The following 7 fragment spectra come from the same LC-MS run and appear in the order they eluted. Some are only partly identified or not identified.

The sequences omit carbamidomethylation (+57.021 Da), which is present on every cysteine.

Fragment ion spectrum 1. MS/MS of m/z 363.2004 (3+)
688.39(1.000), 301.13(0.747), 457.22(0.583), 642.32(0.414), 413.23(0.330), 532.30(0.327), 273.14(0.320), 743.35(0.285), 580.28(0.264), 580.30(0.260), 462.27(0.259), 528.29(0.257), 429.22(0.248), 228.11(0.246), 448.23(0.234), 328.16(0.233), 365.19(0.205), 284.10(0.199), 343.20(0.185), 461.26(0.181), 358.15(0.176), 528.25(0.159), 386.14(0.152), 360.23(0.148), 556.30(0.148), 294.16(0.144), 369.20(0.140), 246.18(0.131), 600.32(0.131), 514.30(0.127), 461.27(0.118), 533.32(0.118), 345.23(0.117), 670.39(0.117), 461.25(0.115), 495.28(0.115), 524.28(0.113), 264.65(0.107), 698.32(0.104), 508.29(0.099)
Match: VYHGVATNVK
Confidence in the match: 0.99
Other possibilities: none
Matched intensity: 40%
Bond coverage: 7 of 9
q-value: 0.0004
Stretches of unproven order: V1-Y2, V9-K10
Assigned peaks: y2 +VK at 246.18, y3 +N at 360.23, y4 +T at 461.27, y5 +A at 532.30, y7 +GV at 688.39, y8++ +H at 413.23, b4 at 457.22, y3-NH3 at 343.20, y5-H2O at 514.30, y7-H2O at 670.39, a4 at 429.22, internal YHG at 358.15, internal HGVA at 365.19

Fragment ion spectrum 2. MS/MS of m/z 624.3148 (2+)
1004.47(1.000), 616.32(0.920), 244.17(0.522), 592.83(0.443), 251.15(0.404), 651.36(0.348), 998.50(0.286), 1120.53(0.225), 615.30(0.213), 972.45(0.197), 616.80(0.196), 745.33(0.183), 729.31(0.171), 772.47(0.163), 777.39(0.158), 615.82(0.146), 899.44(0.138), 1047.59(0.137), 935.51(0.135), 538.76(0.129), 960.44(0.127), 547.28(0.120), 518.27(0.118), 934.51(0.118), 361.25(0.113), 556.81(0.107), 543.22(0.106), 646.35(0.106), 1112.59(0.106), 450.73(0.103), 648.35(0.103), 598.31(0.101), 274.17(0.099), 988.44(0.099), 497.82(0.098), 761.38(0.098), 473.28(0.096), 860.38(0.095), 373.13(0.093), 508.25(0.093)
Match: KFLNEEQDPK
Confidence in the match: 0.90
Other possibilities: none
Matched intensity: 27%
Bond coverage: 4 of 9
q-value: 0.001
Stretches of unproven order: K1-F2, L3-N4, Q7-D8, P9-K10
Assigned peaks: y2 +PK at 244.17, y6 at 745.33, y8 +LN at 972.45, b6 at 761.38, b8 +QD at 1004.47, a3 at 361.25, internal NEE at 373.13

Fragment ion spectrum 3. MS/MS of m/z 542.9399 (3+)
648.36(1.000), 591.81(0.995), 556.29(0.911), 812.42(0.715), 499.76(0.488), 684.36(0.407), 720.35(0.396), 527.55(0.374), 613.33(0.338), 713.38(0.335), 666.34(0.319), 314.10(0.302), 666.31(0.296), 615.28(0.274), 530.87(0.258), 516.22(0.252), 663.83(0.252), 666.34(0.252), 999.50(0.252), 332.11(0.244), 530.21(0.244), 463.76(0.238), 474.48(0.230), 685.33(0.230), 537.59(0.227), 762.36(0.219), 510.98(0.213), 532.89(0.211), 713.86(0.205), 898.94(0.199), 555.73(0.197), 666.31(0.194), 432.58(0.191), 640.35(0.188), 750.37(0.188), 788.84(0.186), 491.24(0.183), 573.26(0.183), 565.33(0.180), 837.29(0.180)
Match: DSELALWQAHTVEK
Confidence in the match: 0.99
Other possibilities: none
Matched intensity: 48%
Bond coverage: 7 of 13
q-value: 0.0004
Stretches of unproven order: D1-E3, H10-K14
Assigned peaks: y5 at 613.33, y6 +A at 684.36, y7 +Q at 812.42, y8++ +W at 499.76, y9++ +L at 556.29, y10++ +A at 591.81, y11++ +L at 648.36, b3 +DSE at 332.11, b5 +LA at 516.22, y6-H2O at 666.34, y8-NH3++ at 491.24, b3-H2O at 314.10

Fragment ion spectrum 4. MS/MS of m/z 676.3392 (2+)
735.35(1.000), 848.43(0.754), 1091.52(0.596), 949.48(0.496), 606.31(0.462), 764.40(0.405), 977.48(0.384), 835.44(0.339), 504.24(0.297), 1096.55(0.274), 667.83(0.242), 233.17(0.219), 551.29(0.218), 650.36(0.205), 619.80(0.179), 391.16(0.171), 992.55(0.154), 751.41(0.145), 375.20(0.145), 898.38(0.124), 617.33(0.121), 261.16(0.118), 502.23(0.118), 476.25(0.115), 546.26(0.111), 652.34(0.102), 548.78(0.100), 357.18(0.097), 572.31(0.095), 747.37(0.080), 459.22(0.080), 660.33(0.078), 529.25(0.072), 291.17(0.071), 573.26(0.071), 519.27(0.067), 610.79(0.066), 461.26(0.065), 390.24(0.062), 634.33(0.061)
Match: LFNEIESEVSGK
Confidence in the match: 0.99
Other possibilities: none
Matched intensity: 62%
Bond coverage: 9 of 11
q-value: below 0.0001
Stretches of unproven order: S10-K12
Assigned peaks: y3 +SGK at 291.17, y4 +V at 390.24, y5 +E at 519.27, y6 +S at 606.31, y7 +E at 735.35, y8 +I at 848.43, y9 +E at 977.48, y10 +N at 1091.52, y10++ at 546.26, y11++ +F at 619.80, b2 +LF at 261.16, b3 +N at 375.20, b4 +E at 504.24, b5 +I at 617.33, y11-H2O++ at 610.79, a2 at 233.17, a4 at 476.25, precursor-NH3++ at 667.83, internal NEI at 357.18, internal FNE at 391.16

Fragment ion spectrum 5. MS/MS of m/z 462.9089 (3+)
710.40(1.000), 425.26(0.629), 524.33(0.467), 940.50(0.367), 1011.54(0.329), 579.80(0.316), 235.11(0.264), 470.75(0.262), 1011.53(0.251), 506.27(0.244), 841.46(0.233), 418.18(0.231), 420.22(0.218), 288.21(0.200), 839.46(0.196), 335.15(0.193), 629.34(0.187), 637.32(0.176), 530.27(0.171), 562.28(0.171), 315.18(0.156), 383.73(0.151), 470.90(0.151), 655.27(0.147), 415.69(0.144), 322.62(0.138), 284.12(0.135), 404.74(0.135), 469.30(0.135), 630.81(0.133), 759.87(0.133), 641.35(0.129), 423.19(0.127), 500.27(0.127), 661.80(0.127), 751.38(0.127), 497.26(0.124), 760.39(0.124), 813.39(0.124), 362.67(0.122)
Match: IDFATEWVHLR
Confidence in the match: 0.99
Other possibilities: none
Matched intensity: 51%
Bond coverage: 9 of 10
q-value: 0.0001
Stretches of unproven order: L10-R11
Assigned peaks: y2 +LR at 288.21, y3 +H at 425.26, y4 +V at 524.33, y5 +W at 710.40, y6 +E at 839.46, y6++ at 420.22, y7 +T at 940.50, y7++ at 470.75, y8 +A at 1011.54, y8++ at 506.27, y9++ +F at 579.80, y10++ +D at 637.32, y8-H2O++ at 497.26

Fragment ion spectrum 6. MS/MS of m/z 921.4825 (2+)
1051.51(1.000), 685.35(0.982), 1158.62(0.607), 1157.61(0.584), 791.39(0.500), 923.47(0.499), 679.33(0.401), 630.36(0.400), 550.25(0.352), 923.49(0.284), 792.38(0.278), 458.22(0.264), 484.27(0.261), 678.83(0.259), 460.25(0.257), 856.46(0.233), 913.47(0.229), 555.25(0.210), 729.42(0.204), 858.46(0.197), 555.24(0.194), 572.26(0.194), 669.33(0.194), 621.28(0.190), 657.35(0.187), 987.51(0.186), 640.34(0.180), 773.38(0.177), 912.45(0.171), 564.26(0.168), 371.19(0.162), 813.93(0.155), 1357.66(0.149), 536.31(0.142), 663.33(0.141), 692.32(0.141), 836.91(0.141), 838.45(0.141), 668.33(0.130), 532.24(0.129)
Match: TNIENIGLEEVGIAVDR
Confidence in the match: 0.99
Other possibilities: none
Matched intensity: 40%
Bond coverage: 9 of 16
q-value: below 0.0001
Stretches of unproven order: T1-N2, I3-E4, G7-L8, G12-I13, A14-R17
Assigned peaks: y4 at 460.25, y6 +GI at 630.36, y7 +V at 729.42, y8 +E at 858.46, y9 +E at 987.51, y11 +GL at 1157.61, y15++ at 813.93, b4 at 458.22, b5 +N at 572.26, b6 +I at 685.35, b5-NH3 at 555.24, b6-NH3 at 668.33, a6 at 657.35, y11 isotope at 1158.62

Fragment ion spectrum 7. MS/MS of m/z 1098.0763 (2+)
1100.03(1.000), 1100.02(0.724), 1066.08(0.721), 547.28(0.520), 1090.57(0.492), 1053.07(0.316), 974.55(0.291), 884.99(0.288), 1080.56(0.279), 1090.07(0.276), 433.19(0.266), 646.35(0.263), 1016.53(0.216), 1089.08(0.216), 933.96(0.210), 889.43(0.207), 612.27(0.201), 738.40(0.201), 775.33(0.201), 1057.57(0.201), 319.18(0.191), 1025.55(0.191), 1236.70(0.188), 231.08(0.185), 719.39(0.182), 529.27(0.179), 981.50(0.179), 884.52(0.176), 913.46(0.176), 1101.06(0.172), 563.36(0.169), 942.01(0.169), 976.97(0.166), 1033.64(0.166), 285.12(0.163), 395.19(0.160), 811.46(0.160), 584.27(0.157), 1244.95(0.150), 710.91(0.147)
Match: M[Oxidation]TSLYYLAGLHGLLVAGTGNK
Confidence in the match: 0.45
Other possibilities: M[Oxidation]TSLYYLAGIHGLLVAGTGNK, probability 0.45
Mass alone cannot separate the I and L versions.
Assigned peaks for the leading candidate: y6 at 547.28, y7 +V at 646.35, y13 at 1236.70, y15++ +LA at 710.91, b5 at 612.27, b6 +Y at 775.33, y6-H2O at 529.27, b2-H2O at 231.08, precursor-CH4SO++ at 1066.08, precursor-H2O++ at 1089.08

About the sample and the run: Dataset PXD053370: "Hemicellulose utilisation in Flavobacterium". The sample was taken from Flavobacterium sp. F52. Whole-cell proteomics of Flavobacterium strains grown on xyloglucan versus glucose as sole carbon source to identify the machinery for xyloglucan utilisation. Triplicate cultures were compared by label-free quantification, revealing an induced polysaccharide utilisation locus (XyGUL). Sample details: material: whole cells; medium: minimal A medium with glucose. Digestion was done with trypsin. The peptides were measured on Orbitrap Fusion.